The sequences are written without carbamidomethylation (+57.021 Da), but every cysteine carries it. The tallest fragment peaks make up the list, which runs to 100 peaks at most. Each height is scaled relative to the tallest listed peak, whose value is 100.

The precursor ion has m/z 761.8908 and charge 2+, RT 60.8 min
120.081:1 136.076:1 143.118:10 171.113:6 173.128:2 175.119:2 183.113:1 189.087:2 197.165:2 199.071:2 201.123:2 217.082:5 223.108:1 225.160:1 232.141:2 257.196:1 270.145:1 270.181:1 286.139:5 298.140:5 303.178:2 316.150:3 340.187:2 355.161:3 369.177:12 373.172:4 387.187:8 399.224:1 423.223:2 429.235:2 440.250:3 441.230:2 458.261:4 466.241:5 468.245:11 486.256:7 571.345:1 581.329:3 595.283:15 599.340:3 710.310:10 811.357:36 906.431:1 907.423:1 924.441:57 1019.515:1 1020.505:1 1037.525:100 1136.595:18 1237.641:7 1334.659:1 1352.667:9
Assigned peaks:
175.119,y1
232.141,y2
303.178,y3
466.241,y4
595.283,y5
710.310,y6
811.357,y7
924.441,y8
1037.525,y9
1136.595,y10
1237.641,y11
1352.667,y12
171.113,b2
286.139,b3
387.187,b4
486.256,b5
599.340,b6
906.431,y8-H2O
907.423,y8-NH3
1019.515,y9-H2O
1020.505,y9-NH3
1334.659,y12-H2O
369.177,b4-H2O
468.245,b5-H2O
581.329,b6-H2O
143.118,a2
458.261,a5
571.345,a6
173.128,int TV-CO
183.113,int TV-H2O
189.087,int DT-CO
199.071,int DT-H2O
201.123,int TV
217.082,int DT
298.140,int DTV-H2O
316.150,int DTV
429.235,int IDTV
136.076,imm(Y)
Peptide: GIDTVIITDEYAGR
ID confidence: 99%
Other candidates: -
Molecular formula: C66H107N17O24; Error: -0.3 ppm; Intensity explained: 93%; Bond coverage: 12 of 13; Precursor neutral mass: 1521.767 Da; Residues the ladder does not order: G1-I2

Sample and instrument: Protein digestion was performed with trypsin. Note that the instrument was Orbitrap Exploris 480.